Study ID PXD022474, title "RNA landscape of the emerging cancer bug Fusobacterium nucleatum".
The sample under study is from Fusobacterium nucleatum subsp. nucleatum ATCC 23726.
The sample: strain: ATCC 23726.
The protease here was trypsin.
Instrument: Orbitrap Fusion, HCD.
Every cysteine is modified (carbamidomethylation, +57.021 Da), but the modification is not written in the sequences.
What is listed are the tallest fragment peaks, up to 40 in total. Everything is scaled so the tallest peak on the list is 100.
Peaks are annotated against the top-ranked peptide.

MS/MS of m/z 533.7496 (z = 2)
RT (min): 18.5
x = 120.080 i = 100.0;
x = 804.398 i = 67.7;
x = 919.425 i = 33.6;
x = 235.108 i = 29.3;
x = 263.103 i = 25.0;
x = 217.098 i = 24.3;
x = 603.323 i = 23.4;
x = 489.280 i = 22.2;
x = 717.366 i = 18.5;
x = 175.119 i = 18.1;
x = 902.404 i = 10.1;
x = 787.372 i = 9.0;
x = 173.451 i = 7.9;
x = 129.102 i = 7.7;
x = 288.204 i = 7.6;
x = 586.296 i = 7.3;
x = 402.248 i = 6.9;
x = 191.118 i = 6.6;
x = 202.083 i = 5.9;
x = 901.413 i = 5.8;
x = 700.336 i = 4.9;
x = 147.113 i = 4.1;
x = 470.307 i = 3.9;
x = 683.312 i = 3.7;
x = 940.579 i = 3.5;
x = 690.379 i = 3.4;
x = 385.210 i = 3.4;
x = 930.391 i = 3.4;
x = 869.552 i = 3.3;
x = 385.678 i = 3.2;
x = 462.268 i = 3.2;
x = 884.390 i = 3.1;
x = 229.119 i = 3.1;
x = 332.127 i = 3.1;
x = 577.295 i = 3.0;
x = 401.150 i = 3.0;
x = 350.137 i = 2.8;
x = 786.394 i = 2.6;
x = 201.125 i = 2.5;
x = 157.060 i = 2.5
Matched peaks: {"120.080": "immonium F", "175.119": "y1", "202.083": "int(SN)", "235.108": "a2", "263.103": "b2", "288.204": "y2", "332.127": "b3-18", "350.137": "b3", "402.248": "y3", "489.280": "y4", "586.296": "y5-17", "603.323": "y5", "700.336": "y6-17", "717.366": "y6", "786.394": "y7-18", "787.372": "y7-17", "804.398": "y7", "901.413": "y8-18", "902.404": "y8-17", "919.425": "y8"}
Proposed peptide: FDSNNSNIR - 0.99
Explained intensity: 80%
Bond coverage: 8 of 8
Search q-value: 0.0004
Protein match: tRNA-specific 2-thiouridylase MnmA 1 (mnmA1, Q8R5X3)
Neutral mass: 1065.485 Da